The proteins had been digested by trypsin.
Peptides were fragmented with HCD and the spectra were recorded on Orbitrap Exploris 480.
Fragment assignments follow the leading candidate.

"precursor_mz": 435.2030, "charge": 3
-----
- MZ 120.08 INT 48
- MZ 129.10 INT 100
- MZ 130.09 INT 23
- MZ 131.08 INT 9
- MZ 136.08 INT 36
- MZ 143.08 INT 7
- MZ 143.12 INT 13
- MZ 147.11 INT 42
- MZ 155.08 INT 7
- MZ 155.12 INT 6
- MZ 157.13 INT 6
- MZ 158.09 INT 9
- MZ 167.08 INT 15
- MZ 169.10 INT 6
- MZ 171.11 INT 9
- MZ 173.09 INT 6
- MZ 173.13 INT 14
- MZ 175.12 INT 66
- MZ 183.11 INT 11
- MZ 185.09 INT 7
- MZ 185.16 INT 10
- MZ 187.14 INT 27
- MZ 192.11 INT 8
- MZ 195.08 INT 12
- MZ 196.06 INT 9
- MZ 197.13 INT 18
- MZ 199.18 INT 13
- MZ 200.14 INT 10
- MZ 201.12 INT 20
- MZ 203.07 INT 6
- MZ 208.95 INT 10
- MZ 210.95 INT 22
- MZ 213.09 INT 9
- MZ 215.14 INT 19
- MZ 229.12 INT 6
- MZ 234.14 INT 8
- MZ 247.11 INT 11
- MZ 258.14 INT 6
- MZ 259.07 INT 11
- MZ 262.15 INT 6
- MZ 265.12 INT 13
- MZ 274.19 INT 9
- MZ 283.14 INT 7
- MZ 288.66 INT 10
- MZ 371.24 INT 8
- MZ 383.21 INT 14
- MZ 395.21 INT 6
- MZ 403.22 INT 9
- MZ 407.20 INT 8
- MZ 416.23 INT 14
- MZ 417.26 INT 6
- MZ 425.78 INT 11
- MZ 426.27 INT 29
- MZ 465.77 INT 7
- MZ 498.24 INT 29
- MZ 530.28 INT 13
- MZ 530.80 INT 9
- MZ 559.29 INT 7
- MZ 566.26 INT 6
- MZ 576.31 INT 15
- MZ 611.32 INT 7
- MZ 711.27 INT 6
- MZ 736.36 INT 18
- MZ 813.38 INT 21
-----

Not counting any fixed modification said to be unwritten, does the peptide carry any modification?
Yes, the peptide bears oxidation on M2.

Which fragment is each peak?
y1 175.12 | y3 383.21 | y3^2 192.11 | y4 498.24 | y5 611.32 | y7 813.38 | y7^2 407.20 | y1-NH3 158.09 | b2-CH4SO 213.09 | b2-H2O 259.07

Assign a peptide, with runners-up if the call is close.
EM[Oxidation]TLSDIDAHR
Certainty: 99%

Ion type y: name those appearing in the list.
y1, y3, y4, y5 and y7.

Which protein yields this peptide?
Protein AUXIN RESPONSE 4 (AXR4, Q9FZ33), residues 313 to 323 (shared; other genes: 2).